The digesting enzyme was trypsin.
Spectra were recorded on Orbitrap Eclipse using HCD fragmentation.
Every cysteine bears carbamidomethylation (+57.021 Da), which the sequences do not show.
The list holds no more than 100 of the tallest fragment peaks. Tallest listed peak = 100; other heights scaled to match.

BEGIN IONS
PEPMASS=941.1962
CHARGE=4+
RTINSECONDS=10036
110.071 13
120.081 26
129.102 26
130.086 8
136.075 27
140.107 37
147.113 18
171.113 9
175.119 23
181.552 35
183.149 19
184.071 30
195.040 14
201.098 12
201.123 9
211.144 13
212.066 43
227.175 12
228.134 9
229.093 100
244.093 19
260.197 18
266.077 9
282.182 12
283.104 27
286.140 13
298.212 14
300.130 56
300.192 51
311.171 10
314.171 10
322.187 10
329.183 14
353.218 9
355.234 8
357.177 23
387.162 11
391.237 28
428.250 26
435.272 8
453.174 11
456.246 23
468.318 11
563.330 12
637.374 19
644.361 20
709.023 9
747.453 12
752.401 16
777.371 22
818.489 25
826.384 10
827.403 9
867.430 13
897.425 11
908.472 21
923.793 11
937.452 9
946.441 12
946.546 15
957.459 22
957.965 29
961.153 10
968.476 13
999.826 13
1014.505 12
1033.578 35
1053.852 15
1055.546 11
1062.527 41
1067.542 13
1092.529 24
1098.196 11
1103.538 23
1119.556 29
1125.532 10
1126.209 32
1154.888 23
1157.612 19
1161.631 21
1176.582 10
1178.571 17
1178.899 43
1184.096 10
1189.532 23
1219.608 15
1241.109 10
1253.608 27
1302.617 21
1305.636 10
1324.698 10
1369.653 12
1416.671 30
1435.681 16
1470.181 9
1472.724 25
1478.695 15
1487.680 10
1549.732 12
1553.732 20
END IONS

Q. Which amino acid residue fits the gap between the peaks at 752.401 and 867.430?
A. The observed gap, 115.029, agrees with the residue mass of asparagine (N) with deamidation, 115.027.

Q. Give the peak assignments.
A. 147.11: y1, 260.20: y2, 391.24: y3, 637.37: y5, 752.40: y6, 867.43: y7, 968.48: y8, 1067.54: y9, 1253.61: y11, 1416.67: y12, 1553.73: y13, 777.37: y13++, 957.46: y17++, 1062.53: y19++, 1119.56: y20++, 1219.61: y22++, 961.15: y26+++, 1053.85: y28+++, 1154.89: y31+++, 1178.57: y32+++, 229.09: b2, 300.13: b3, 387.16: b4, 129.10: y1-H2O, 130.09: y1-NH3, 212.07: b2-NH3, 283.10: b3-NH3, 201.10: a2, 228.13: int(LGG), 286.14: int(GEV), 110.07: imm. H, 120.08: imm. F, 136.08: imm. Y, 957.97: y17++ iso1, 1178.90: y32+++ iso1

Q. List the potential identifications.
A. NNASTDYDLSDKSINPLGGFVHYGEVTN[Deamidated]DFVMLK - 0.99

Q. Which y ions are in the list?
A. y1, y2, y3, y5, y6, y7, y8, y9, y11, y12, y13, y17, y19, y20, y22, y26, y28, y31 and y32.

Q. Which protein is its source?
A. Large ribosomal subunit protein uL3 (RPL3, P39023, Homo sapiens), residues 301 to 334.

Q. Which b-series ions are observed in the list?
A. b2, b3 and b4.

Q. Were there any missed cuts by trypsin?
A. 1, after K12.